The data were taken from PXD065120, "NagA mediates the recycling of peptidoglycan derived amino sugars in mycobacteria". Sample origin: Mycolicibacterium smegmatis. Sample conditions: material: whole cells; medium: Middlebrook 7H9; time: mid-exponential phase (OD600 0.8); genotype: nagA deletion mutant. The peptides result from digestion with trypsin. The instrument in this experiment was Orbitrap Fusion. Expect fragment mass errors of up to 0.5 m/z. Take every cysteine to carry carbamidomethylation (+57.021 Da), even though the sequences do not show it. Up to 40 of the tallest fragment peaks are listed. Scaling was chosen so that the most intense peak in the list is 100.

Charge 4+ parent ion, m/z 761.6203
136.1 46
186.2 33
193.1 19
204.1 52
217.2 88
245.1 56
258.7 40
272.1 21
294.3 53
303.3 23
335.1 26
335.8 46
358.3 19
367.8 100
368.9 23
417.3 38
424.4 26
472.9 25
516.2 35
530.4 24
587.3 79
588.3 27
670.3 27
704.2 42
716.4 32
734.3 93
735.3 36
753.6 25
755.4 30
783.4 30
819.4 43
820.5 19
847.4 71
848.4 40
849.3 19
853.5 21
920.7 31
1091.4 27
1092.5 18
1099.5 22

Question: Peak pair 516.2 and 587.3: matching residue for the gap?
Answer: Subtraction gives 71.1, which matches the residue mass of alanine (A) (71.0).

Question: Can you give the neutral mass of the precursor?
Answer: The calculation (m/z − 1.00728) × 4 returns 3042.452 Da.

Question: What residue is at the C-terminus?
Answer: Lysine, written K.

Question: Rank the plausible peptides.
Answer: RDPM[+15.9949]AM[+15.9949]LPFLGYNVGDYFAHWINVGK [99%]

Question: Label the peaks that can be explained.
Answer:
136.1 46 Imm-Y
186.2 33 y2-H2O+
193.1 19 n/a
204.1 52 y2+
217.2 88 n/a
245.1 56 n/a
258.7 40 b4++
272.1 21 b2+
294.3 53 b5++
303.3 23 y3+
335.1 26 n/a
335.8 46 n/a
358.3 19 n/a
367.8 100 b6++
368.9 23 n/a
417.3 38 y4+
424.4 26 b7++
472.9 25 b8++
516.2 35 b4+
530.4 24 y5+
587.3 79 b5+
588.3 27 b5+ isotope
670.3 27 n/a
704.2 42 n/a
716.4 32 y6+
734.3 93 b6+
735.3 36 b6+ isotope
753.6 25 y13++
755.4 30 n/a
783.4 30 n/a
819.4 43 b14++
820.5 19 n/a
847.4 71 b7+
848.4 40 b7+ isotope
849.3 19 n/a
853.5 21 y7+
920.7 31 y16++
1091.4 27 b9+
1092.5 18 b9+ isotope
1099.5 22 y19++

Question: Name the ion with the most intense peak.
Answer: The peak at m/z 367.8 is assigned to b6++, which represents the first 6 residues (RDPMAM), charge 2+.

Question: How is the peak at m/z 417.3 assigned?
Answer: mz=417.3; ion=y4+; description=the last 4 residues (NVGK), charge 1+